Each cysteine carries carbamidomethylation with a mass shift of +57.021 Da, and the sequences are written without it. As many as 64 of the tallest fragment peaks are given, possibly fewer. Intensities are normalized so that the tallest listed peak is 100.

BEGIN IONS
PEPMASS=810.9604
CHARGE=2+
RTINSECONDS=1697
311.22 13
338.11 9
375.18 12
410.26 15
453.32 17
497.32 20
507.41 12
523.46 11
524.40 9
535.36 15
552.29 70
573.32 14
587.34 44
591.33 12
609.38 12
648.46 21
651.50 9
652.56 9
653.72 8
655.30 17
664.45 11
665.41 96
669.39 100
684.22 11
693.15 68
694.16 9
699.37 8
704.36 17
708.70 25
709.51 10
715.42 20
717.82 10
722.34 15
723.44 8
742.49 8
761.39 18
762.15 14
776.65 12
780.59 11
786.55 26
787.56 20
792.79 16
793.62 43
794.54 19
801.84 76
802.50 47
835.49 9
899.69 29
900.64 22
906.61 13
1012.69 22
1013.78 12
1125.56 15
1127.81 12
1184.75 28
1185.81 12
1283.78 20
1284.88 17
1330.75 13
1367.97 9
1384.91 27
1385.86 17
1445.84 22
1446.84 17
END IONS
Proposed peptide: VHTVGDIIAKGQGIGR
Confidence in the match: 99%
Monoisotopic mass: 1619.9107 Da | Precursor mass error: -2.8 ppm | Bond coverage: 9 of 15 | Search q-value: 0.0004
Fragment annotation: 338.11 [b3], 587.34 [y6], 591.33 [b6-H2O], 609.38 [b6], 693.15 [y14 2+], 704.36 [b7-H2O], 715.42 [y7], 722.34 [b7], 723.44 [b7 isotope], 786.55 [y8], 801.84 [precursor-H2O 2+], 835.49 [b8], 899.69 [y9], 900.64 [y9 isotope], 906.61 [b9], 1012.69 [y10], 1013.78 [y10 isotope], 1127.81 [y11], 1184.75 [y12], 1185.81 [y12 isotope], 1283.78 [y13], 1284.88 [y13 isotope], 1384.91 [y14], 1385.86 [y14 isotope]

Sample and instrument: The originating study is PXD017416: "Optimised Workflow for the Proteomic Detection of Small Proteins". This one is from Bacillus subtilis subsp. subtilis str. 168. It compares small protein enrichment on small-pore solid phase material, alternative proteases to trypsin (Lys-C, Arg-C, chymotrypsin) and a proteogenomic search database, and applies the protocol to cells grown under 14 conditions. The sample: strain: 168 trp+; material: cells (intracellular proteins); extract: Arg-C digest; method: LTQ Orbitrap Elite, CID. The proteins underwent trypsin digestion. Ions fragmented via CID. MS2 resolution: low (0.5 m/z tolerance).